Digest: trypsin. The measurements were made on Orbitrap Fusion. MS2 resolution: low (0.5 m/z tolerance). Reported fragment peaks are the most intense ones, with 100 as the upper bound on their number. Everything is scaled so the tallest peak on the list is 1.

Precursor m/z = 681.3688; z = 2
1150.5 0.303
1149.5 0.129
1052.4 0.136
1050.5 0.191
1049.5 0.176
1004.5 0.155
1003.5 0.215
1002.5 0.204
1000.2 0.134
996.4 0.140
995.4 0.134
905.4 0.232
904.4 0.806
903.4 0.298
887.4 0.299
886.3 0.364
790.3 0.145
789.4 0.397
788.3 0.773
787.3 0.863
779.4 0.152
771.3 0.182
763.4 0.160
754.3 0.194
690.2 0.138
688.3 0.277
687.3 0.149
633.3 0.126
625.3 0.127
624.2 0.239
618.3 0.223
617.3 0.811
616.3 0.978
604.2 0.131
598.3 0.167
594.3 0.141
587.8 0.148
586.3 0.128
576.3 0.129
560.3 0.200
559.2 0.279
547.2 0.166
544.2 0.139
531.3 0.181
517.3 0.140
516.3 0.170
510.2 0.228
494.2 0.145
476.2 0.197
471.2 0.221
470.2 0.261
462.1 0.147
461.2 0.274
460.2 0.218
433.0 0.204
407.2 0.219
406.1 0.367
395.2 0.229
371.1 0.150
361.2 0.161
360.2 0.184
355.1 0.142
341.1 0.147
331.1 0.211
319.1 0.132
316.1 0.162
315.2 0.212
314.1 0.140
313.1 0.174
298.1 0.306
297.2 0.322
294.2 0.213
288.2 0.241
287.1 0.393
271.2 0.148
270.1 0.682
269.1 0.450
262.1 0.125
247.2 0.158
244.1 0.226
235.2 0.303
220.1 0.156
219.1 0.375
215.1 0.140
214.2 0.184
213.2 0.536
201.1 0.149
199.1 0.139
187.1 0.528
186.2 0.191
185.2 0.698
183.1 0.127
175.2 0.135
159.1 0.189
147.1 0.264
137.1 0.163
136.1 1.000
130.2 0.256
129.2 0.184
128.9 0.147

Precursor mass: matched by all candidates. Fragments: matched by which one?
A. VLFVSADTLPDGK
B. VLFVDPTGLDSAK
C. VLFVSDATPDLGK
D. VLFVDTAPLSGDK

Best fit: D
Matches (b and y ions) = 9 for A, 8 for B, 7 for C and 13 for D.

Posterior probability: 99%
What each peak is:
* 147.1 = y1+
* 185.2 = a2+
* 213.2 = b2+
* 244.1 = y2-H2O+
* 262.1 = y2+
* 319.1 = y3+
* 360.2 = b3+
* 406.1 = y4+
* 598.3 = y6-H2O+
* 616.3 = y6+
* 687.3 = y7+
* 903.4 = y9+
* 1002.5 = y10+
* 1149.5 = y11+